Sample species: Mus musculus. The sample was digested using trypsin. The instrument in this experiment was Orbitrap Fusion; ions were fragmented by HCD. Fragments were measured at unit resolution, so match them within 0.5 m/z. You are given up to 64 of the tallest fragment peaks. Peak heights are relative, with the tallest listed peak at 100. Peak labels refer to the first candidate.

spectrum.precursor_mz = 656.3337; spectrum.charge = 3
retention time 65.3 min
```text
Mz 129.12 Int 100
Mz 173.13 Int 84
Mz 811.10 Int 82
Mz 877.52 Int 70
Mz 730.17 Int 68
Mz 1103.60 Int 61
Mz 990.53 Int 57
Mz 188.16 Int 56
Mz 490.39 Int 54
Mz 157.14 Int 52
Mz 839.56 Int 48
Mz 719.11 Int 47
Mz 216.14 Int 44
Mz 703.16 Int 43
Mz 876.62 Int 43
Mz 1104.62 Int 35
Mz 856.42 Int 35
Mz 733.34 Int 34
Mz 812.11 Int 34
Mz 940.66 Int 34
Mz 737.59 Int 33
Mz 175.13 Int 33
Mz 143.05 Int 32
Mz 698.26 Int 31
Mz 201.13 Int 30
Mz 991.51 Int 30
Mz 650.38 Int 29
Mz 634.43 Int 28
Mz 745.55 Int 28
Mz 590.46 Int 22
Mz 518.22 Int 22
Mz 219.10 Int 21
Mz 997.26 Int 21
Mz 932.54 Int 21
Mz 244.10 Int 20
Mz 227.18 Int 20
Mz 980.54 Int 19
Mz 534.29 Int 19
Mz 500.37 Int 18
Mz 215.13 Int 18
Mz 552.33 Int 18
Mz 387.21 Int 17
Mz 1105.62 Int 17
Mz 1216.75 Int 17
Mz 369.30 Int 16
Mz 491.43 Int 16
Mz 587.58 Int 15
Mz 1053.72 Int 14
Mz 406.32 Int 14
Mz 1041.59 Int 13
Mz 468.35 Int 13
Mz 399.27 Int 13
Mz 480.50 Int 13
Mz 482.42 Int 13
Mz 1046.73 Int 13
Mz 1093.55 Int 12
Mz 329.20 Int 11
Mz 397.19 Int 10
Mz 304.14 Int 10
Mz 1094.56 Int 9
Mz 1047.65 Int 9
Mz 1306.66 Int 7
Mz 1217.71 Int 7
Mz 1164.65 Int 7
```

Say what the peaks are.
406.32 = y3 +KMK; 534.29 = y4 +Q; 877.52 = y7 +EDV; 990.53 = y8 +L; 1103.60 = y9 +L; 552.33 = y9^2+; 1216.75 = y10 +I; 703.16 = y12^2+ +ST; 811.10 = y14^2+ +TD; 876.62 = y15^2+ +M; 216.14 = b2 +NT; 129.12 = y1-18; 329.20 = b3-18; 733.34 = b7-18; 480.50 = b9-18^2+; 188.16 = a2; 1306.66 = a12; 991.51 = y8 isotope; 1104.62 = y9 isotope; 1217.71 = y10 isotope

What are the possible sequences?
1) NTMTDSTILLEDVQKMK - 99%

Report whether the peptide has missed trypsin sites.
1 skipped, after K15.

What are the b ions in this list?
b2.